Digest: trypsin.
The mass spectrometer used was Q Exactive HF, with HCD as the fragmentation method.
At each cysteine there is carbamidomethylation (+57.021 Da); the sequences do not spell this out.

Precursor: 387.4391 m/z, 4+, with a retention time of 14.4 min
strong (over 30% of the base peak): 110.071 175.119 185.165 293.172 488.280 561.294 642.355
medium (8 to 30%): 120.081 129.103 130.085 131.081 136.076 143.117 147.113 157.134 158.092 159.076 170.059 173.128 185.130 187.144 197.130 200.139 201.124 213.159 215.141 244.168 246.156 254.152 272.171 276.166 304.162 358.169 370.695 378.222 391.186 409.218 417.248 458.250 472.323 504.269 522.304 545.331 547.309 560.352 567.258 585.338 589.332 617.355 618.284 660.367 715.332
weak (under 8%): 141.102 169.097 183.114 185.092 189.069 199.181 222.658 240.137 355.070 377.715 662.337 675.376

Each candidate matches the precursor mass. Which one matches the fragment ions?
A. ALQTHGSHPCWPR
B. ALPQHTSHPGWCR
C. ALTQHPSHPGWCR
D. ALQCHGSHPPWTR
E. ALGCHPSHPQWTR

The answer is ALQTHGSHPCWPR, option A.

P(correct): 99%
Identified fragments: y1 (175.119), y2 (272.171), y3 (458.250), y4 (618.284), y5 (715.332), y5++ (358.169), y9++ (567.258), b2 (185.130), y1-NH3 (158.092), a2 (157.134), imm. H (110.071)